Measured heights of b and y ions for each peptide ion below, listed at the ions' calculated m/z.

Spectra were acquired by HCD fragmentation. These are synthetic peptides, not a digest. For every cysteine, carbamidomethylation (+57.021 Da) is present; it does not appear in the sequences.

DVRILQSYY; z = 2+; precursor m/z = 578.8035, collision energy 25
182.081=100(y1)  812.462=92(b7)  975.526=89(b8)  725.430=63(b6)  345.145=39(y2)  597.372=30(b5)  406.735=29(b7 2+)  432.177=11(y3)
363.219=10(b6 2+)  371.204=9(b3)  488.267=9(b8 2+)  560.235=8(y4)  484.288=6(b4)  942.504=5(y7)  215.103=2(b2)  673.319=1(y5)
786.403=1(y6)

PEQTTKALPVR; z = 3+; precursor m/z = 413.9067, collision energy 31
371.240=100(y3)  555.361=64(y5)  484.324=29(y4)  571.830=22(y10 2+)  175.119=21(y1)  227.103=17(b2)  355.161=16(b3)  186.124=11(y3 2+)
378.698=10(b7 2+)  683.456=10(y6)  507.309=8(y9 2+)  784.504=7(y7)  456.209=6(b4)  342.232=5(y6 2+)  443.279=5(y8 2+)  557.257=5(b5)
756.389=5(b7)  885.552=5(y8)  274.187=4(y2)  435.240=4(b8 2+)  685.352=4(b6)  392.756=3(y7 2+)  242.666=2(y4 2+)

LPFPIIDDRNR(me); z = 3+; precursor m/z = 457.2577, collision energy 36
506.780=100(y8 2+)  287.656=28(y4 2+)  580.315=20(y9 2+)  211.144=16(b2)  189.135=10(y1)  458.254=10(y7 2+)  401.712=9(y6 2+)  230.143=8(y3 2+)
459.279=8(y3)  628.841=8(y10 2+)  574.306=3(y4)  303.178=2(y2)

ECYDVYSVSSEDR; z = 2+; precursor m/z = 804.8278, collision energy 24
942.416=100(y8)  779.353=64(y7)  593.253=49(y5)  290.081=27(b2)  1319.575=25(y11)  1156.512=23(y10)  692.321=19(y6)  1041.485=17(y9)
667.239=16(b5)  506.221=12(y4)  568.171=12(b4)  830.303=6(b6)  453.144=5(b3)  175.119=4(y1)  290.146=4(y2)  419.188=3(y3)
740.306=3(y12 2+)  660.291=2(y11 2+)  917.335=2(b7)  1016.403=1(b8)

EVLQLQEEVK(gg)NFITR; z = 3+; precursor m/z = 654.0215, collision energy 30
745.902=100(y11 2+)  650.362=78(y5)  866.473=61(y13 2+)  892.500=47(y6)  229.118=45(b2)  276.167=37(y2)  446.754=37(y6 2+)  389.251=35(y3)
536.319=32(y4)  689.360=31(y10 2+)  809.931=29(y12 2+)  1120.611=23(y8)  1249.654=22(y9)  496.288=21(y7 2+)  991.568=17(y7)  625.330=15(y9 2+)
175.119=14(y1)  1377.712=10(y10)  840.446=9(b7)  342.202=8(b3)  470.261=8(b4)  560.809=5(y8 2+)  583.345=5(b5)  916.007=4(y14 2+)
1490.796=4(y11)  1068.557=3(b9)

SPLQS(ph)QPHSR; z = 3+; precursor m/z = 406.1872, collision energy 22
516.735=100(y8 2+)  185.092=59(b2)  496.263=35(y4)  565.261=29(y9 2+)  248.635=26(y4 2+)  460.193=24(y7 2+)  175.119=18(y1)  262.151=15(y2)
298.176=15(b3)  396.163=15(y6 2+)  312.664=12(y5 2+)  624.321=12(y5)  399.210=9(y3)

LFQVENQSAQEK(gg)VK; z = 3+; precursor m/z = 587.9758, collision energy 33
903.489=100(y7)  816.457=83(y6)  745.420=74(y5)  617.362=68(y4)  389.218=55(b3)  261.160=48(b2)  488.319=43(y3)  1274.634=27(y10)
147.113=25(y1)  246.181=25(y2)  1145.591=23(y9)  1031.548=17(y8)  1373.702=11(y11)  859.431=8(b7)  687.355=6(y11 2+)  731.372=6(b6)
824.918=6(y13 2+)  573.299=5(y9 2+)

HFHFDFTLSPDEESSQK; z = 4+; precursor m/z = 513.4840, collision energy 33
449.235=100(y4)  466.706=91(b7 2+)  342.648=87(b5 2+)  822.348=72(y7)  460.204=67(y8 2+)  578.278=61(y5)  707.321=61(y6)  147.113=54(y1)
416.182=48(b6 2+)  684.289=41(b5)  362.203=39(y3)  932.405=37(b7)  831.357=33(b6)  566.764=30(b9 2+)  285.135=28(b2)  560.262=24(y10 2+)
422.194=22(b3)  523.248=20(b8 2+)  919.400=20(y8)  275.171=15(y2)  225.121=11(y4 2+)  569.262=9(b4)  378.179=4(b9 3+)  815.368=4(y14 2+)
1045.489=4(b8)  1132.521=4(b9)

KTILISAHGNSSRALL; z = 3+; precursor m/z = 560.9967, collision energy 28
776.944=100(y15 2+)  726.420=67(y14 2+)  669.878=48(y13 2+)  817.453=34(y8)  613.336=33(y12 2+)  556.794=22(y11 2+)  477.759=19(y9 2+)  432.769=12(b8 2+)
132.102=10(y1)  760.431=10(y7)  230.150=9(b2)  954.512=7(y9)  461.279=6(b9 2+)  646.388=6(y6)  1112.581=6(y11)  456.318=4(b4)
513.278=4(y10 2+)  343.234=3(b3)  518.301=3(b10 2+)  569.402=3(b5)  1025.549=3(y10)  559.356=1(y5)  718.902=1(b14 2+)  1225.665=1(y12)

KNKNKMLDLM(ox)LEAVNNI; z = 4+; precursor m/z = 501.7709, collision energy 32
543.310=100(b9 2+)  616.828=94(b10 2+)  773.410=72(b13 2+)  132.102=61(y1)  673.370=44(b11 2+)  737.891=42(b12 2+)  486.768=25(b8 2+)  411.555=21(b10 3+)
822.944=18(b14 2+)  492.263=16(b12 3+)  246.145=8(y2)  362.543=8(b9 3+)  485.283=8(b4)  429.255=7(b7 2+)  371.240=6(b3)  515.942=6(b13 3+)
857.503=6(b7)  879.966=6(b15 2+)  186.124=4(b3 2+)  449.249=4(b11 3+)  972.530=4(b8)  307.193=3(b5 2+)  360.188=3(y3)  372.713=3(b6 2+)
586.980=3(b15 3+)  744.419=3(b6)  760.397=3(y13 2+)  459.256=2(y4)  1085.614=2(b9)

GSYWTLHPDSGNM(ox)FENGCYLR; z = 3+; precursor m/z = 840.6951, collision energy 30
782.361=100(y6)  911.404=71(y7)  1058.472=66(y8)  668.318=48(y5)  838.346=26(y14 2+)  1013.941=26(y17 2+)  1106.981=23(y18 2+)  175.119=21(y1)
845.394=20(b7)  451.266=16(y3)  1315.570=16(b12)  731.806=15(b13 2+)  732.306=15(y12 2+)  1057.474=12(b9)  611.297=10(y4)  906.875=10(y15 2+)
288.203=8(y2)  494.203=8(b4)  1463.604=8(y12)  308.124=7(b3)  1675.684=7(y14)  595.251=4(b5)  658.289=4(b12 2+)  1201.527=4(b11)
1462.606=4(b13)  145.061=3(b2)  708.335=3(b6)  963.417=3(y16 2+)  603.258=2(y9 2+)

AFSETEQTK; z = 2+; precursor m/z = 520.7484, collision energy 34
822.384=100(y7)  606.309=32(y5)  219.113=26(b2)  735.352=17(y6)  147.113=11(y1)  248.160=10(y2)  376.219=10(y3)  505.262=10(y4)
306.145=4(b3)  969.452=4(y8)

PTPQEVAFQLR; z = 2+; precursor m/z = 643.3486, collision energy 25
544.298=100(y9 2+)  1087.589=12(y9)  634.367=8(y5)  862.478=7(y7)  199.108=6(b2)  594.822=6(y10 2+)  733.436=4(y6)  563.330=3(y4)
990.537=2(y8)  495.772=1(y8 2+)  553.262=1(b5)